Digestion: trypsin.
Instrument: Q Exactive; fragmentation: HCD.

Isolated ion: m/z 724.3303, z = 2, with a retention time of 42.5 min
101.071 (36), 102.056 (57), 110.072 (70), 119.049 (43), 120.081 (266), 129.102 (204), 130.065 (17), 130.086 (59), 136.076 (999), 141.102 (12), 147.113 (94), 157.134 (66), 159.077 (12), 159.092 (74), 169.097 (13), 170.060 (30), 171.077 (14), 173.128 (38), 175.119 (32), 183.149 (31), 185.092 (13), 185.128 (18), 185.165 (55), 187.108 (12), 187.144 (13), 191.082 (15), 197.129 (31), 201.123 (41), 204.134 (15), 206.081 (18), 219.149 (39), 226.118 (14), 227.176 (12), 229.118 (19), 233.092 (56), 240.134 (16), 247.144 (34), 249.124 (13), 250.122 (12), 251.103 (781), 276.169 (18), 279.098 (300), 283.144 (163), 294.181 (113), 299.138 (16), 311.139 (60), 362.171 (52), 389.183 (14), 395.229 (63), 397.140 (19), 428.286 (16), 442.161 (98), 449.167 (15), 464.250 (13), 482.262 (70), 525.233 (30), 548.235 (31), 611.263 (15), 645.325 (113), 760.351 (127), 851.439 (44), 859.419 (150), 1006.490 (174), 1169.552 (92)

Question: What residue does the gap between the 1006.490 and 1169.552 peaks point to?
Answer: The gap amounts to 163.062; the matching residue is tyrosine (Y) at residue mass 163.063.

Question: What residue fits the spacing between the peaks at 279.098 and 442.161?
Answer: Observed difference: 163.063. Matching residue: tyrosine (Y). Residue mass: 163.063.

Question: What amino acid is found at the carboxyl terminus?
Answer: Lysine, i.e. K.

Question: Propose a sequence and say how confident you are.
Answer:
- DYYFVDYSTFK [0.90]

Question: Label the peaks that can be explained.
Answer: imm(Y) 136.076, a2+ 251.103, b2+ 279.098, imm(F) 120.081, y1-H2O+ 129.102, y8+ 1006.490, YF-CO internal 283.144, y7+ 859.419, y6+ 760.351, y2+ 294.181, y5+ 645.325, b3+ 442.161, y1+ 147.113, y9+ 1169.552, y4+ 482.262, y3+ 395.229, YF internal 311.139, y1-NH3+ 130.086, FVD internal 362.171, FV-CO internal 219.149, FV internal 247.144, YFVD internal 525.233, y2-H2O+ 276.169, TF internal 249.124, y4-H2O+ 464.250